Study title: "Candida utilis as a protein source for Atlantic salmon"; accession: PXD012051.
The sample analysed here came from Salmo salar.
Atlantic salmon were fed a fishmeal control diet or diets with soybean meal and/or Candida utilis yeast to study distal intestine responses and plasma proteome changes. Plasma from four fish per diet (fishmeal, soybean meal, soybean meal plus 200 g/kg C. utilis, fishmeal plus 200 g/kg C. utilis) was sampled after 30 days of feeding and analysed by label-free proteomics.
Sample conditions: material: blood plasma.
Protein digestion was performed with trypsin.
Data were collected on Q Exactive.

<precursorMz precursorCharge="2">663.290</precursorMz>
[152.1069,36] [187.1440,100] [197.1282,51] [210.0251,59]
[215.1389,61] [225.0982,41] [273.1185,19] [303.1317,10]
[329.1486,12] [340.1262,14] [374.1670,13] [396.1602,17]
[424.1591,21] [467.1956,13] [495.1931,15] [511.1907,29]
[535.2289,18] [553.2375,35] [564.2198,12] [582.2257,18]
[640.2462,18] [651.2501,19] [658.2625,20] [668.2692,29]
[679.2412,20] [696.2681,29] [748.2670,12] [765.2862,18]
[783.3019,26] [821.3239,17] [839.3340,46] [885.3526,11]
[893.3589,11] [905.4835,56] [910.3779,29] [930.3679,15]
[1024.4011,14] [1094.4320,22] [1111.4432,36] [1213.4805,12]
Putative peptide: LTSNAGNDHSFY
How sure: almost certain
Molecular formula: C57H80N16O21
Calculated mass: 1324.5684 Da
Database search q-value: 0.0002
Protein match: Fibrinogen alpha chain (LOC106578169, A0A1S3N9Y0)
Protein positions: 114-125
Cleavage: one end was not made by the enzyme
Ions assigned: 329.1486 -> y(2)+ | 553.2375 -> y(4)+ | 668.2692 -> y(5)+ | 839.3340 -> y(7)+ | 910.3779 -> y(8)+ | 1024.4011 -> y(9)+ | 1111.4432 -> y(10)+ | 215.1389 -> b(2)+ | 535.2289 -> y(4)-H2O+ | 765.2862 -> y(6)-NH3+ | 821.3239 -> y(7)-H2O+ | 1094.4320 -> y(10)-NH3+ | 197.1282 -> b(2)-H2O+ | 893.3589 -> b(9)-NH3+ | 187.1440 -> a(2)+ | 225.0982 -> int HS | 273.1185 -> int SNA | 303.1317 -> int TSN | 340.1262 -> int DHS | 374.1670 -> int TSNA | 424.1591 -> int GNDH